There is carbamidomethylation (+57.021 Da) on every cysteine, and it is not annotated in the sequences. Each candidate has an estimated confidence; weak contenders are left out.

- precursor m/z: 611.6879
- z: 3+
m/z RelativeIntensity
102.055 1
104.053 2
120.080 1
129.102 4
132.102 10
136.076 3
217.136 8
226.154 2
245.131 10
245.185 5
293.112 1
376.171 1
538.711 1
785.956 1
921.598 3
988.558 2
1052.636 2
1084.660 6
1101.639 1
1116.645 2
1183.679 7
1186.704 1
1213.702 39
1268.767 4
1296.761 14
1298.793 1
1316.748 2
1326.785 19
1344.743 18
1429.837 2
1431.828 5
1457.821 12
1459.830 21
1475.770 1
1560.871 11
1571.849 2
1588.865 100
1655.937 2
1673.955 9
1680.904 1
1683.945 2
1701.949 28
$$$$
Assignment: MLMPKKNRIAIYELL
Assignment confidence: 99%
Could also be: none
PTMs: none
Formula: C84H145N21O20S2
Calculated mass: 1832.0416 Da
Bond coverage: 7 of 14
From protein: Small ribosomal subunit protein eS10 (RPS10, P46783)
Residues: 1-15
Precursor neutral mass: 1832.042 Da
Residues the ladder does not order: M1-L2, P4-A10
Matched peaks: 132.102 [y1], 245.185 [y2], 245.131 [b2], 376.171 [b3], 1183.679 [b10], 1296.761 [b11], 1459.830 [b12], 1588.865 [b13], 1701.949 [b14], 785.956 [y13-H2O²⁺], 1571.849 [b13-NH3], 1683.945 [b14-H2O], 217.136 [a2], 1268.767 [a11], 1431.828 [a12], 1560.871 [a13], 1673.955 [a14], 226.154 [int PK], 293.112 [int YE], 102.055 [Imm-E], 104.053 [Imm-M], 136.076 [Imm-Y]

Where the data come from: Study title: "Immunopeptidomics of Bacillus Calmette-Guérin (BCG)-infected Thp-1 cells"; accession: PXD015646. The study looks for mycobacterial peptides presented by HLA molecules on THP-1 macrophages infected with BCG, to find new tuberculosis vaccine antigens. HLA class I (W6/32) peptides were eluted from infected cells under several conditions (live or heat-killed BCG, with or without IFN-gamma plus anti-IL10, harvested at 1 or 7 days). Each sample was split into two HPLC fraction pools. Recorded for this sample: organism: Homo sapiens infected with Mycobacterium bovis BCG; strain: THP-1; material: macrophage-like cells (PMA-differentiated); treatment: infection with BCG-GFP; extract: HLA class I-bound peptides (W6/32 immunoprecipitation); fraction: pooled even HPLC fractions. Data were acquired on peptides that had not been treated with a protease. The spectra were recorded on Orbitrap Fusion Lumos.